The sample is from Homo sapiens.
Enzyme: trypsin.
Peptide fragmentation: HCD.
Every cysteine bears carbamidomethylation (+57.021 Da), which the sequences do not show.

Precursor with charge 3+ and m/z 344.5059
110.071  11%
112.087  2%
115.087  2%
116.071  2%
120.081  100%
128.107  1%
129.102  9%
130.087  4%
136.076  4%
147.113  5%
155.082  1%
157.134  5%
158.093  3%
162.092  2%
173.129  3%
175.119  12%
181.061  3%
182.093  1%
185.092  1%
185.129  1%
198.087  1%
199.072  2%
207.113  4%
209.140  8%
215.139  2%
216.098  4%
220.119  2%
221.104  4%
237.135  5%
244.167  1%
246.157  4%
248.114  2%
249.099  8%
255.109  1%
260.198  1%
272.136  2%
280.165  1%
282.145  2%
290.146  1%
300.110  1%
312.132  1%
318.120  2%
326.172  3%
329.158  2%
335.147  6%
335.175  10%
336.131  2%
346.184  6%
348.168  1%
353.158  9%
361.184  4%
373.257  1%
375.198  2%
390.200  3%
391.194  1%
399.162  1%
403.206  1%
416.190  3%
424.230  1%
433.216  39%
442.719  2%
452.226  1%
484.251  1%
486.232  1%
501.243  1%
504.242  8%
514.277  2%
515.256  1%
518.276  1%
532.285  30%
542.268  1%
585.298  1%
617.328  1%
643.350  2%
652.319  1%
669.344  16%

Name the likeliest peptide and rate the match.
FSQHVSGNR [0.99]

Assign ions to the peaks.
175.119 → y_1
346.184 → y_3
433.216 → y_4
532.285 → y_5
669.344 → y_6
335.175 → y_6++
442.719 → y_8++
158.093 → y_1-NH3
272.136 → y_2-NH3
329.158 → y_3-NH3
416.190 → y_4-NH3
514.277 → y_5-H2O
515.256 → y_5-NH3
652.319 → y_6-NH3
326.172 → y_6-H2O++
390.200 → y_7-H2O++
207.113 → a_2
198.087 → internal SQ-H2O
209.140 → internal HV-CO
216.098 → internal SQ
237.135 → internal HV
335.147 → internal SQH-H2O
353.158 → internal SQH
452.226 → internal SQHV
110.071 → imm. H
112.087 → imm. R-NH3
120.081 → imm. F

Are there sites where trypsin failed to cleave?
Zero.

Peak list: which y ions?
y1, y3, y4, y5, y6 and y8.

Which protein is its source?
MAP kinase-activating death domain protein (MADD, Q8WXG6), residues 796 to 804.